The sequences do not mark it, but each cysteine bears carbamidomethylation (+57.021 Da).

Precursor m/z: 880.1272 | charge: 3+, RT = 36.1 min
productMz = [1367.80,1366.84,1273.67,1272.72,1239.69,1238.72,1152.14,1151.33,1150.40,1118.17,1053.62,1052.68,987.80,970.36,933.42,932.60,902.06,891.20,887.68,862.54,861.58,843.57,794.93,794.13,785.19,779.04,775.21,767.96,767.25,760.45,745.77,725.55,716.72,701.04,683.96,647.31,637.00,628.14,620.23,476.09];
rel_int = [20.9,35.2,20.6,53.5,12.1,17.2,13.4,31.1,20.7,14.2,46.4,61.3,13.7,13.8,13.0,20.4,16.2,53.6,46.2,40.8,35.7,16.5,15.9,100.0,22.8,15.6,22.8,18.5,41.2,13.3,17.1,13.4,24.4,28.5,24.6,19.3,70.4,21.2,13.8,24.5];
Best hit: ILQKLEDLVGEQPNEATINEAASR
Match confidence: probable
Molecular formula: C112H188N32O41; Share of listed intensity explained: 62%; Order not shown by the fragments: I1-E6, D7-V9, G10-E11, P13-E15, N19-E20, A21-R24
Annotation: 647.31 -> y6; 760.45 -> y7; 861.58 -> y8; 932.60 -> y9; 1272.72 -> y12; 637.00 -> y12^2; 701.04 -> y13^2; 794.13 -> y15^2; 725.55 -> b6; 1052.68 -> b9; 1238.72 -> b11; 620.23 -> b11^2; 1366.84 -> b12; 683.96 -> b12^2; 1118.17 -> b20^2; 785.19 -> y15-H2O^2; 891.20 -> y17-H2O^2; 987.80 -> b18-H2O^2; 843.57 -> y16^2 or y8-H2O; 933.42 -> y9 isotope; 1239.69 -> b11 isotope; 1273.67 -> y12 isotope; 1367.80 -> b12 isotope

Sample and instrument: Species of origin: Equus caballus. The peptides result from digestion with trypsin. Tandem mass spectra were obtained on Orbitrap Fusion. Fragment masses are of low resolution, good to about 0.5 m/z.